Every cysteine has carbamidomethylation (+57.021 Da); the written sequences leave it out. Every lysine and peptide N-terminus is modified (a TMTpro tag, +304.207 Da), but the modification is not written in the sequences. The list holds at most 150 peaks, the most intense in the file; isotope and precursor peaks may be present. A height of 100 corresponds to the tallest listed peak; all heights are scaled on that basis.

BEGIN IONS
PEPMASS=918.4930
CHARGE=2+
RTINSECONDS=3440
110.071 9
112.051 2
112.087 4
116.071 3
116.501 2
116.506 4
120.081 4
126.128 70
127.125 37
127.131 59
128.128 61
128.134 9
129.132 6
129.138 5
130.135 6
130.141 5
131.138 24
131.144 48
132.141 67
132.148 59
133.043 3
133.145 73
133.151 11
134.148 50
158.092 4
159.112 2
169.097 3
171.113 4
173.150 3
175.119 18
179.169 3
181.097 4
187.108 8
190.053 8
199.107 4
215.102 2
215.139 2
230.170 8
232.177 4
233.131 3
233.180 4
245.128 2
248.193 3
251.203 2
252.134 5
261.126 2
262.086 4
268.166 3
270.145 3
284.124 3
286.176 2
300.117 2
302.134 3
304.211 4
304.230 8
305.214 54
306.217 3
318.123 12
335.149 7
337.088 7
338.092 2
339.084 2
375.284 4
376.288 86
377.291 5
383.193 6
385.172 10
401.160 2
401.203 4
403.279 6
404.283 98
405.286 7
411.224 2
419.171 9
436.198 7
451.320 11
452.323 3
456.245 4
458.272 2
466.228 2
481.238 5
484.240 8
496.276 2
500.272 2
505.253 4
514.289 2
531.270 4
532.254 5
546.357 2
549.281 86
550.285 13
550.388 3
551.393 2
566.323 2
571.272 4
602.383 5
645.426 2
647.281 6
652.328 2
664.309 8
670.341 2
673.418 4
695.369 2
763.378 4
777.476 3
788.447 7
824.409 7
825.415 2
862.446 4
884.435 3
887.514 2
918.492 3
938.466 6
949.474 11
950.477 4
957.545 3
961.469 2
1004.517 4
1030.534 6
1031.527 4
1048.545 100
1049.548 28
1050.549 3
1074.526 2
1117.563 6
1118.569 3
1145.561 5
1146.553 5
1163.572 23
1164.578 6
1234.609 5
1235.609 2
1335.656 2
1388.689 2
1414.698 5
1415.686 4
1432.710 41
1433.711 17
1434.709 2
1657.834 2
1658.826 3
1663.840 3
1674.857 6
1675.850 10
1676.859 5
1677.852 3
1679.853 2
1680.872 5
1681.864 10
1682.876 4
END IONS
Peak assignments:
m/z 1048.545: y9
m/z 404.283: b1
m/z 549.281: y4
m/z 376.288: a1
m/z 133.145: reporter ion
m/z 126.128: reporter ion
m/z 132.141: reporter ion
m/z 128.128: reporter ion
m/z 127.131: reporter ion
m/z 132.148: reporter ion
m/z 305.214: whole tag
m/z 134.148: reporter ion
m/z 131.144: reporter ion
m/z 1432.710: y13
m/z 127.125: reporter ion
m/z 1049.548: y9 isotope
m/z 131.138: reporter ion
m/z 1163.572: y10
m/z 175.119: y1
m/z 1433.711: y13 isotope
m/z 550.285: y4 isotope
m/z 318.123: y2-17
m/z 949.474: y8
m/z 133.151: reporter ion
m/z 385.172: internal PTAN(deam)
m/z 419.171: y3-17
m/z 128.134: reporter ion
m/z 484.240: internal PTAN(deam)V
m/z 187.108: internal VS
m/z 664.309: y5
m/z 788.447: b5
m/z 335.149: y2
m/z 405.286: b1 isotope
m/z 436.198: y3
m/z 1164.578: y10 isotope
m/z 130.135: reporter ion
m/z 647.281: y5-17
m/z 129.132: reporter ion
m/z 1030.534: y9-18
m/z 129.138: reporter ion
m/z 1234.609: y11
m/z 377.291: a1 isotope
m/z 1145.561: y10-18
m/z 1414.698: y13-18
m/z 602.383: b3
m/z 130.141: reporter ion
m/z 532.254: y4-17
m/z 252.134: internal PTA-18
m/z 199.107: internal PT
m/z 158.092: y1-17
m/z 181.097: internal PT-18
m/z 401.203: internal N(deam)VSV
m/z 763.378: y6
m/z 531.270: y4-18
m/z 171.113: internal PT-28
m/z 673.418: b4
m/z 262.086: internal TC
m/z 950.477: y8 isotope
m/z 112.087: immonium R-17
m/z 862.446: y7
m/z 571.272: internal PTAN(deam)VS
m/z 268.166: internal VSV-18
m/z 1050.549: y9 2nd isotope
m/z 284.124: internal N(deam)VS-18
m/z 270.145: internal PTA
m/z 306.217: whole tag isotope
m/z 133.043: immonium C(cam)
m/z 918.492: prec^2
m/z 302.134: internal N(deam)VS
m/z 169.097: internal VS-18
m/z 286.176: internal VSV
m/z 1335.656: y12
m/z 159.112: internal VS-28
m/z 887.514: b6
m/z 1235.609: y11 isotope
m/z 215.139: internal LT
m/z 215.102: internal N(deam)V
m/z 645.426: a4
m/z 1434.709: y13 2nd isotope
Candidate sequences:
- VPTAN(deam)VSVVDLTCR 0.99
Modifications: deamidation on N5
Formula: C72[13C]7H135N19[15N]2O26S
Calculated monoisotopic mass: 1834.9783 Da
Matched intensity: 84%
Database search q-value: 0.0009
Organism: Homo sapiens
Stretches of unproven order: none

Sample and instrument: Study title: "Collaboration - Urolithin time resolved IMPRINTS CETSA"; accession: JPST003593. Sample organism: Homo sapiens. Experimental condition: strain: HEK293; material: cells; fraction: 8. Protease used: trypsin. Fragmentation by HCD; spectra measured on Q Exactive.